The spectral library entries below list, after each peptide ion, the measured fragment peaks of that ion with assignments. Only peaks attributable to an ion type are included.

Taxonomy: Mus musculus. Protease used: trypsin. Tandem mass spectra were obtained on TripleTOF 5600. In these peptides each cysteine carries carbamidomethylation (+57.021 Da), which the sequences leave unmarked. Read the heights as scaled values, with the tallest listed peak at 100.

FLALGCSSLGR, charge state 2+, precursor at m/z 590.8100
120.083 35% (immonium F) | 158.095 13% (y1-NH3) | 175.122 9% (y1) | 261.159 48% (b2) | 332.202 24% (b3) | 345.230 8% (y3)
432.253 9% (y4) | 519.289 15% (y5) | 736.347 100% (y7) | 849.422 31% (y8) | 902.443 10% (y9-H2O) | 920.459 59% (y9)
1033.563 6% (y10)
Conf.: confident, 99%

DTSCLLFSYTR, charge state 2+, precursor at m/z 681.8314
120.083 33% (immonium F) | 136.073 59% (immonium Y) | 217.084 50% (b2) | 276.161 38% (y2) | 361.154 36% (int(SCL)) | 439.226 42% (y3)
526.250 42% (y4) | 673.320 83% (y5) | 786.409 100% (y6) | 899.490 75% (y7) | 1059.531 44% (y8) | 1146.573 67% (y9)
Conf.: probable, 90%

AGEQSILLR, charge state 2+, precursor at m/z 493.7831
175.120 45% (y1) | 258.108 28% (b3) | 401.283 67% (y3) | 514.369 34% (y4) | 601.403 100% (y5) | 712.443 41% (y6-NH3)
729.450 55% (y6) | 858.489 22% (y7) | 915.520 17% (y8)
Conf.: confident, 99%

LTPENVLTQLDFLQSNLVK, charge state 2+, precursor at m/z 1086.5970
120.083 44% (immonium F) | 129.101 40% (y1-H2O) | 473.310 41% (y4) | 560.338 76% (y5) | 636.344 44% (b6-H2O) | 654.343 68% (b6)
801.478 44% (y7) | 948.543 48% (y8) | 1063.593 49% (y9) | 1176.661 100% (y10) | 1304.704 44% (y11) | 1405.779 56% (y12)
Conf.: confident, 99%